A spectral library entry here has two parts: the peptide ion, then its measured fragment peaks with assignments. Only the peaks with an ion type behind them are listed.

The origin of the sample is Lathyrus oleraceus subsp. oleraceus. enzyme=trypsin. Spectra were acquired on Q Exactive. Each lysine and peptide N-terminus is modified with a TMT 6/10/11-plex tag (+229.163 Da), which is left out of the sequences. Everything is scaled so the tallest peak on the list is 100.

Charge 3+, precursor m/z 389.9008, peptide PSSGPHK
110.07 | 20 "immonium H"; 230.17 | 97 "intact tag"; 305.70 | 3 "y3++"; 376.28 | 93 "y1"; 386.26 | 10 "a2"; 396.24 | 5 "b2-H2O"; 414.26 | 16 "b2"; 421.24 | 3 "y6++"; 473.29 | 18 "a3"; 483.28 | 12 "b3-H2O"
501.29 | 33 "b3"; 513.33 | 76 "y2"; 530.31 | 21 "a4"; 540.30 | 15 "b4-H2O"; 558.31 | 100 "b4"; 610.39 | 9 "y3"; 667.41 | 4 "y4"; 841.47 | 6 "y6"
Certainty: confident, 99%

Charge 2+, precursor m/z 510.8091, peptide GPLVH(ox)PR
110.07 | 52 "immonium H"; 112.09 | 10 "immonium R-NH3"; 157.11 | 5 "y1-H2O"; 158.09 | 21 "y1-NH3"; 175.12 | 41 "y1"; 230.17 | 76 "intact tag"; 255.15 | 64 "y2-NH3"; 259.20 | 14 "a1"; 272.17 | 65 "y2"; 287.19 | 58 "b1"
384.24 | 10 "b2"; 408.20 | 18 "y3-NH3"; 425.22 | 8 "y3"; 463.27 | 8 "internal PLVH(ox)"; 469.33 | 47 "a3"; 497.33 | 100 "b3"; 501.81 | 9 "parent-H2O++"; 568.40 | 37 "a4"; 596.40 | 74 "b4"; 734.43 | 11 "y6"
749.45 | 14 "b5"; 1020.61 | 98 "parent"
Certainty: probable, 90%

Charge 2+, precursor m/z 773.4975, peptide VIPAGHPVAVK
110.07 | 15 "immonium H"; 197.13 | 4 "internal PV"; 230.17 | 88 "intact tag"; 268.17 | 9 "internal PVA"; 301.24 | 42 "a1"; 329.24 | 100 "b1"; 363.18 | 21 "internal PAGH"; 367.23 | 10 "internal PVAV"; 376.28 | 31 "y1"; 414.33 | 12 "a2"
442.32 | 63 "b2"; 460.23 | 5 "internal PAGHP"; 475.34 | 21 "y2"; 546.38 | 21 "y3"; 559.30 | 6 "internal PAGHPV"; 582.42 | 8 "a4"; 610.41 | 7 "b4"; 645.45 | 6 "y4"; 667.43 | 18 "b5"; 742.50 | 89 "y5"
776.50 | 8 "a6"; 804.49 | 8 "b6"; 1104.67 | 22 "y9"
Certainty: confident, 99%

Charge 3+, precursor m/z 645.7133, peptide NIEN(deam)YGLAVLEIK
136.08 | 35 "immonium Y"; 143.12 | 14 "internal GL-CO"; 171.11 | 9 "internal GL"; 185.16 | 6 "internal VL-CO"; 213.16 | 4 "internal VL"; 215.14 | 8 "internal IE-CO"; 230.17 | 40 "intact tag"; 242.15 | 3 "internal GLA"; 243.13 | 6 "internal IE"; 284.20 | 2 "internal LAV"
316.22 | 3 "a1"; 344.21 | 21 "b1"; 376.28 | 84 "y1"; 429.30 | 8 "a2"; 457.30 | 25 "b2"; 489.36 | 66 "y2"; 586.34 | 46 "b3"; 600.39 | 10 "y3-H2O"; 618.40 | 47 "y3"; 683.36 | 4 "b4-H2O"
701.37 | 65 "b4"; 731.49 | 44 "y4"; 830.55 | 3 "y5"; 836.44 | 15 "a5"; 864.43 | 19 "b5"; 901.59 | 3 "y6"; 903.44 | 5 "b6-H2O"; 921.45 | 100 "b6"; 1006.55 | 6 "a7"; 1034.54 | 23 "b7"
1105.58 | 16 "b8"
Certainty: confident, 98%

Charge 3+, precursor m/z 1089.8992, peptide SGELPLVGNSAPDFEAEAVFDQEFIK
120.08 | 19 "immonium F"; 141.10 | 4 "internal AP-CO"; 169.10 | 5 "internal AP"; 171.11 | 3 "internal AV"; 183.15 | 4 "internal LP-CO"; 185.09 | 7 "internal PD-CO"; 201.09 | 7 "internal EA"; 211.14 | 7 "internal LP"; 213.09 | 44 "internal PD"; 230.17 | 39 "intact tag"
235.11 | 6 "internal DF-CO"; 244.09 | 5 "internal DQ"; 249.12 | 3 "internal FE-CO"; 258.11 | 4 "internal QE"; 263.10 | 8 "internal DF"; 272.12 | 5 "internal AEA"; 277.12 | 9 "internal FE"; 284.12 | 6 "internal APD"; 317.20 | 5 "b1"; 348.15 | 6 "internal FEA"
360.15 | 22 "internal PDF"; 373.14 | 5 "internal DQE"; 376.28 | 82 "y1"; 391.16 | 3 "internal FDQ"; 392.15 | 3 "internal DFE"; 475.27 | 13 "a3"; 489.20 | 20 "internal PDFE"; 489.36 | 27 "y2"; 503.27 | 73 "b3"; 520.20 | 5 "internal FDQE"
560.24 | 14 "internal PDFEA"; 568.31 | 3 "internal PLVGNS"; 588.35 | 18 "a4"; 598.34 | 3 "b4-H2O"; 616.35 | 100 "b4"; 636.43 | 39 "y3"; 689.28 | 6 "internal PDFEAE"; 713.40 | 39 "b5"; 765.47 | 14 "y4"; 798.49 | 19 "a6"
826.49 | 82 "b6"; 876.51 | 11 "y5-NH3"; 893.53 | 17 "y5"; 897.56 | 12 "a7"; 925.56 | 46 "b7"; 982.58 | 15 "b8"; 1008.56 | 19 "y6"; 1096.62 | 15 "b9"; 1155.63 | 30 "y7"; 1165.64 | 7 "b10-H2O"
1183.65 | 17 "b10"; 1236.68 | 4 "b11-H2O"; 1237.67 | 7 "b11-NH3"; 1254.69 | 35 "b11"; 1325.73 | 7 "y9"
Certainty: confident, 99%